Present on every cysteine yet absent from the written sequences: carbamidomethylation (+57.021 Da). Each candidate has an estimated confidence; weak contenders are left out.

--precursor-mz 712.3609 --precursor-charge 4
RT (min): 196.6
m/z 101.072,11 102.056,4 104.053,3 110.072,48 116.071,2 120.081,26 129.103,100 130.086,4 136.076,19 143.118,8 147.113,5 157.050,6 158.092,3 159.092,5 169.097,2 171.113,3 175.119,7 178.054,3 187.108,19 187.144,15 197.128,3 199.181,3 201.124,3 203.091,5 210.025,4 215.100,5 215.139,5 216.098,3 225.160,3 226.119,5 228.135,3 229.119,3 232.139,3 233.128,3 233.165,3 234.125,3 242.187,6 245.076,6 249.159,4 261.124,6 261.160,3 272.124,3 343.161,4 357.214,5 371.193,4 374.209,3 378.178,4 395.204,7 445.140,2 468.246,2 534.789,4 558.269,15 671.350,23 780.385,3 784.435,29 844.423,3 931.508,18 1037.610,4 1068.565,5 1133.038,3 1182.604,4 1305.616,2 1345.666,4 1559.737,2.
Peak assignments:
- 175.119: y1
- 232.139: y2
- 395.204: y3
- 558.269: y4
- 671.350: y5
- 784.435: y6
- 931.508: y7
- 1068.565: y8
- 534.789: y8++
- 1182.604: y9
- 1345.666: y10
- 780.385: y12++
- 844.423: y13++
- 242.187: b2
- 357.214: b3
- 158.092: y1-NH3
- 378.178: y3-NH3
- 225.160: b2-NH3
- 216.098: int. QS
- 228.135: int. VQ
- 233.165: int. FL-CO
- 245.076: int. DE
- 261.160: int. FL
- 343.161: int. DVQ
- 101.072: imm(Q)
- 102.056: imm(E)
- 104.053: imm(M)
- 110.072: imm(H)
- 120.081: imm(F)
- 136.076: imm(Y)
Likeliest peptide: LKDVQSMDELKDVYNHFLLYYGR
Match confidence: 0.99
PTMs: none | Molecular formula: C130H196N32O38S | Calculated monoisotopic mass: 2845.4109 Da | Precursor mass error: +1.3 ppm | Bond coverage: 14 of 22 | Protein's organism: Homo sapiens

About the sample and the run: The sample was taken from Homo sapiens. Conditions of this sample: material: peripheral blood mononuclear cells; treatment: untreated control; extract: nuclear proteins; method: Q Exactive LC-MS/MS. Protein digestion was performed with trypsin. The data were collected using HCD fragmentation.